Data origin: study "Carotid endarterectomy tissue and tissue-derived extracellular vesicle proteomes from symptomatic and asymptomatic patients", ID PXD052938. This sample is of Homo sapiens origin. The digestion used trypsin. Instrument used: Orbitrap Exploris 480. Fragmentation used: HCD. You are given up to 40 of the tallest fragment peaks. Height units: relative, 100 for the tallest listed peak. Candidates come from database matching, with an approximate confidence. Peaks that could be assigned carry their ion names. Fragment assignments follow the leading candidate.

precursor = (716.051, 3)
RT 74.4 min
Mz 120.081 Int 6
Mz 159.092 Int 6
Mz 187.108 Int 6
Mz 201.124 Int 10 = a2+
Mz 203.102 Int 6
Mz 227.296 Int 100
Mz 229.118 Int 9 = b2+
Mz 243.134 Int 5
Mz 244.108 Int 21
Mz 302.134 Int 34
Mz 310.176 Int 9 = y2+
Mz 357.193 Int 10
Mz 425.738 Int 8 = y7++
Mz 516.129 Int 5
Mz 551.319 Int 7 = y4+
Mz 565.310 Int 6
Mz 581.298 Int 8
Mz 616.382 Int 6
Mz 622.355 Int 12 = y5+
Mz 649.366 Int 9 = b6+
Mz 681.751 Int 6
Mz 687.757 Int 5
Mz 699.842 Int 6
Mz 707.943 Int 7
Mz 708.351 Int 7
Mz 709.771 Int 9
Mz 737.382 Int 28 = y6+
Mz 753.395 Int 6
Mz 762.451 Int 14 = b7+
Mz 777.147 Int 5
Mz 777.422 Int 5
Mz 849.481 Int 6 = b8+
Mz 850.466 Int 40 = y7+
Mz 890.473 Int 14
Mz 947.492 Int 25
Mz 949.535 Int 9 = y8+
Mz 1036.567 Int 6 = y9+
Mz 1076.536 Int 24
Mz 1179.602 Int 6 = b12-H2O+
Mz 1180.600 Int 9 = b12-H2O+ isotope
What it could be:
* DIVAHLLSSSSSVIDALQYK	0.99
Formula: C95H156N24O32 | Theoretical neutral mass: 2145.1317 Da | Protein: Apolipoprotein B-100 (APOB, P04114) | Taxon: Homo sapiens | Order not shown by the fragments: D1-I2, V3-L6, L17-Q18, Y19-K20